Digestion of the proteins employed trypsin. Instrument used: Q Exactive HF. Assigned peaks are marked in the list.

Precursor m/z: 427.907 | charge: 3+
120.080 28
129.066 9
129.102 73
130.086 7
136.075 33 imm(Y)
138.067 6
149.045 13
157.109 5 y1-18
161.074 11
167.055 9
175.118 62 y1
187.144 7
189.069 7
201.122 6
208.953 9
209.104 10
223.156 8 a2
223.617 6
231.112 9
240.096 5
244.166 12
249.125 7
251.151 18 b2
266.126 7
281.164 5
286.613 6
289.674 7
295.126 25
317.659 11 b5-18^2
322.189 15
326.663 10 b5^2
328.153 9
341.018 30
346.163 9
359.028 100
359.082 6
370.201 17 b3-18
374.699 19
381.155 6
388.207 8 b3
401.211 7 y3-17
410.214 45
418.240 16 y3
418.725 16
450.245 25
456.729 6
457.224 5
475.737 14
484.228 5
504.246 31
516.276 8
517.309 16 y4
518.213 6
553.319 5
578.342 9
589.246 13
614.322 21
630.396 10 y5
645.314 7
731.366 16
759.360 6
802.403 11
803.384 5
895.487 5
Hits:
1. HLHYTLVKDR, probability 99%
PTMs: none
Chemical formula: C58H92N18O15
Theoretical neutral mass: 1280.6990 Da
Explained intensity: 23%
Bonds covered: 6 of 9
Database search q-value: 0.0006
Order not fixed by the main ion series: H1-L2, Y4-T5, K8-D9